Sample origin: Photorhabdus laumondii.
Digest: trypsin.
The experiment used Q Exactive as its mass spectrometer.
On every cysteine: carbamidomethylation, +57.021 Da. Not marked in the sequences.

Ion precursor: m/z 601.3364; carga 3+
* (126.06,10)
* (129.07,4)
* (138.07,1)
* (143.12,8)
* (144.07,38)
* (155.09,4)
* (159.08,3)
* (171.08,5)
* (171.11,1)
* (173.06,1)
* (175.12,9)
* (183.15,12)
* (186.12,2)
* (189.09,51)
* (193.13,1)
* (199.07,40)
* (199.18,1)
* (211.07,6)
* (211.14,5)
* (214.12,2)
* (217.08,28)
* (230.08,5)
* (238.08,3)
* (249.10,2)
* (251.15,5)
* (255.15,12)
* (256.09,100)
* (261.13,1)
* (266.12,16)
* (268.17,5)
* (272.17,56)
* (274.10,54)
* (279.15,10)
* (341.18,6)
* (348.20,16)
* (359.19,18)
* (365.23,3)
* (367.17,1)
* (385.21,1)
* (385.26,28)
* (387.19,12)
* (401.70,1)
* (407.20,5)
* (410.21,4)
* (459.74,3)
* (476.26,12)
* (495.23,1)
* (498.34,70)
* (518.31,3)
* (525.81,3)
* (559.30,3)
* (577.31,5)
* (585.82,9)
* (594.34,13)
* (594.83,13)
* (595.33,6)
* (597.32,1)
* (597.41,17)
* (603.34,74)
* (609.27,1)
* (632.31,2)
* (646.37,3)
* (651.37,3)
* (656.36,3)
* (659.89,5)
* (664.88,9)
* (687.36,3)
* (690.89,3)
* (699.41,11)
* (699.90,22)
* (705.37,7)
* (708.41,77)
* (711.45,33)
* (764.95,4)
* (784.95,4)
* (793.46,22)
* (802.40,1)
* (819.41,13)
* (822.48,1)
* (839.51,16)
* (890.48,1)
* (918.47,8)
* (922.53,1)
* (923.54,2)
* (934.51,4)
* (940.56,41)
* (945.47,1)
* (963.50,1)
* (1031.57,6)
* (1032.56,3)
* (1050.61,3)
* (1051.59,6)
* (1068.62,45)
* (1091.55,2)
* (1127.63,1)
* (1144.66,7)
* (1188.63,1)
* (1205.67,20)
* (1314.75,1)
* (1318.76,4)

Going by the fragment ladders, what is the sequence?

Since the precursor at m/z 601.3364 has charge 3+, its neutral mass is 1800.987 Da.

y ladder from the C-terminus, baseline water + proton = 19.018:
y1 175.12: +156.10 = R
y2 272.17: +97.05 = P
y3 385.26: +113.09 = L/I
y4 498.34: +113.08 = L/I
y5 597.41: +99.07 = V
y6 711.45: +114.04 = N
y7 839.51: +128.06 = Q
y8 940.56: +101.05 = T
y9 1068.62: +128.06 = Q
y10 1205.67: +137.05 = H
y11 1318.76: +113.09 = L/I
How far from the last y ion to MH+? 483.23 = a stretch that the mass alone does not identify

b series, N-terminal end first, starting from the mass of a proton (1.007):
b2 217.08: +216.07 = possibly D + T, or E + S
b3 274.10: +57.02 = G
b4 387.19: +113.09 = L/I
b(n) 963.50: +576.31 = a stretch that the mass alone does not identify
b(n) 1091.55: +128.05 = Q

From b 387.19, y 1318.76 and the neutral mass: 97.05 = P

Putting the steps together: <216.07>GLPLHQTQNVLLPR. This is not a full sequence. L is written for L/I.

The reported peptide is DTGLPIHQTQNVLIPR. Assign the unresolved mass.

216.07 Da is DT, whose residues add up to 216.075.
Peptide mass: 1800.985 Da (calculated).

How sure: 99%
Fragment matches: int(GL-CO) (143.12), int(TG) (159.08), int(GL) (171.11), y1 (175.12), int(LP-CO) (183.15), int(NV-CO) (186.12), a2 (189.09), y3++ (193.13), b2-H2O (199.07), int(LP) (211.14), int(NV) (214.12), b2 (217.08), int(IH) (251.15), y2-NH3 (255.15), b3-H2O (256.09), int(HQ) (266.12), int(GLP) (268.17), y2 (272.17), b3 (274.10), int(PIH) (348.20), a4 (359.19), int(HQT) (367.17), y3 (385.26), b4 (387.19), int(PIHQ) (476.26), int(HQTQ) (495.23), y4 (498.34), y9-H2O++ (525.81), int(PIHQT) (577.31), y10-H2O++ (594.34), y10-NH3++ (594.83), y10-NH3++ M+1 (595.33), y5 (597.41), y10++ (603.34), y11-NH3++ (651.37), y11++ (659.89), y12-H2O++ (699.41), y12-NH3++ (699.90), int(PIHQTQ) (705.37), y12++ (708.41), y6 (711.45), y13++ (764.95), y14-NH3++ (784.95), y14++ (793.46), y7-NH3 (822.48), y7 (839.51), y8-NH3 (923.54), y8 (940.56), b9-H2O (945.47), b9 (963.50), y9-H2O (1050.61), y9-NH3 (1051.59), y9 (1068.62), b10 (1091.55), y10 (1205.67), y11 (1318.76)